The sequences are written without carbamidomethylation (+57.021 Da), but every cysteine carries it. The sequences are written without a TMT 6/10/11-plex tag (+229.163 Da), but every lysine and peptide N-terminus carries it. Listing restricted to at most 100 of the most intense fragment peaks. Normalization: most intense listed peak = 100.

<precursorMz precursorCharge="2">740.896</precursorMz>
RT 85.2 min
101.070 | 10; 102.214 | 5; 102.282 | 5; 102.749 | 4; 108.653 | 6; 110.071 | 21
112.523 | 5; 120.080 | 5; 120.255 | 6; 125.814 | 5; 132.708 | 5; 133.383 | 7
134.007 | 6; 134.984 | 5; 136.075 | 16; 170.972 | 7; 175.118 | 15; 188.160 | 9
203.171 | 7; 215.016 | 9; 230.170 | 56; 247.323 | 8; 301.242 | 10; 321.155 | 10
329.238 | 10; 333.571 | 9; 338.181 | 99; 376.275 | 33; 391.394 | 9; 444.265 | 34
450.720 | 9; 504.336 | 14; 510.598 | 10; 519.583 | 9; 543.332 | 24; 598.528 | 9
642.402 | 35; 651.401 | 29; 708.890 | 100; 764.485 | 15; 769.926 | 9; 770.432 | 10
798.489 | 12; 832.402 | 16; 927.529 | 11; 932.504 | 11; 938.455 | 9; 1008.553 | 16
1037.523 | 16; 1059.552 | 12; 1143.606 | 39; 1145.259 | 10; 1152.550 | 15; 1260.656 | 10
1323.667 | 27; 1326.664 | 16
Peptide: VDVVVGETDYR
Reliability: firm
Mods: only the fixed ones; Share of listed intensity explained: 44%; Bonds covered: 8 of 10; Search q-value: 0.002; Source protein: Complement C8 gamma chain (C8G, A0ABI8AH58); Position in protein: 188-198; Organism: Felis catus; Observed mass: 1479.777 Da; Termini: one end was not made by the enzyme; Order not fixed by the main ion series: V5-G6, T8-D9
Peak annotations:
- y1+, 175.118
- y2+, 338.181
- y8+, 938.455
- y9+, 1037.523
- y10+, 1152.550
- b1+, 329.238
- b2+, 444.265
- b3+, 543.332
- b4+, 642.402
- b6+, 798.489
- b7+, 927.529
- b9+, 1143.606
- y2-NH3+, 321.155
- a1+, 301.242
- Y immonium, 136.075
- cleaved tag, 230.170

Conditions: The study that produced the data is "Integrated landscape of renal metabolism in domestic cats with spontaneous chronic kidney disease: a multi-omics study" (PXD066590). The sample material stems from Felis catus. enzyme=trypsin. Analysis was carried out on Orbitrap Fusion Lumos.